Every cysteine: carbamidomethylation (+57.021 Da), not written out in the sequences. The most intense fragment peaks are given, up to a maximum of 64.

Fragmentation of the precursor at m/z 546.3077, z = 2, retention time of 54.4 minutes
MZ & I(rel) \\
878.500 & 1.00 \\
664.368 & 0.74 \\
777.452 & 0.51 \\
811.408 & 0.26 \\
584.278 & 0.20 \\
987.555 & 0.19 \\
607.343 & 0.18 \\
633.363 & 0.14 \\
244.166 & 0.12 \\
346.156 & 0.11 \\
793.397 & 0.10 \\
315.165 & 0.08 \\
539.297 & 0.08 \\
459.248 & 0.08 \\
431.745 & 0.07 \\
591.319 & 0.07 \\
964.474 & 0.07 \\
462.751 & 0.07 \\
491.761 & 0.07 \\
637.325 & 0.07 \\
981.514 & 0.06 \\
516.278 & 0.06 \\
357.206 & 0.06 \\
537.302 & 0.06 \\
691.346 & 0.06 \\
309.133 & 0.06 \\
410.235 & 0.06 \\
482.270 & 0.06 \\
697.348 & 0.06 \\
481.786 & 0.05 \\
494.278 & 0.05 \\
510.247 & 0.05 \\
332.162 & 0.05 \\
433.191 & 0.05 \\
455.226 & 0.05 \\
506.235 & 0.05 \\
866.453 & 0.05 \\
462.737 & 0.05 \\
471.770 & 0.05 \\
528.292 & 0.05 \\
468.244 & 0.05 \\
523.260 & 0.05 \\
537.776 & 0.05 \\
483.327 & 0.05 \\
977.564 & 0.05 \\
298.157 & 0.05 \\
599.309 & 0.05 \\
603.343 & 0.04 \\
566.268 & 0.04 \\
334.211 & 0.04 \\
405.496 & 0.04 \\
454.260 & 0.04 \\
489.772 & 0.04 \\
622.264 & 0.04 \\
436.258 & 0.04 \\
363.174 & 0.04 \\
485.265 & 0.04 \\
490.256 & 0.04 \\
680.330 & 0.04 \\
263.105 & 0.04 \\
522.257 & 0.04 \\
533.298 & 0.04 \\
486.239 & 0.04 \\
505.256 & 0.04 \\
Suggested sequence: NVTLGYSLPK
Est. probability: 99%
Other candidates: none close
Mods: none
Chemical formula: C50H82N12O15
Theoretical neutral mass: 1090.6023 Da
Precursor error: -1.3 ppm
Bond coverage: 6 of 9
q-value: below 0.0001
Precursor neutral mass: 1090.601 Da
Residues whose order the peaks leave open: Y6-L8, P9-K10
Assigned peaks: 244.166 y2+ | 607.343 y5+ | 664.368 y6+ | 777.452 y7+ | 878.500 y8+ | 977.564 y9+ | 315.165 b3+ | 485.265 b5+ | 410.235 b4-H2O+ | 468.244 b5-NH3+ | 537.302 parent-H2O++

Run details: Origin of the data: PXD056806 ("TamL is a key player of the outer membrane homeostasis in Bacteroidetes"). Sample source (organism): Flavobacterium johnsoniae. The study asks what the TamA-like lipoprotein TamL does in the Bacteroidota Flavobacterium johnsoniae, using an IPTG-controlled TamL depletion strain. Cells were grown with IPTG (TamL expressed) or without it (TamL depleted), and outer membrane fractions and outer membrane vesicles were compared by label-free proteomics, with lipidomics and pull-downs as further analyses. Recorded for this sample: medium: CYE medium. Cleaved with trypsin. MS used: timsTOF Pro.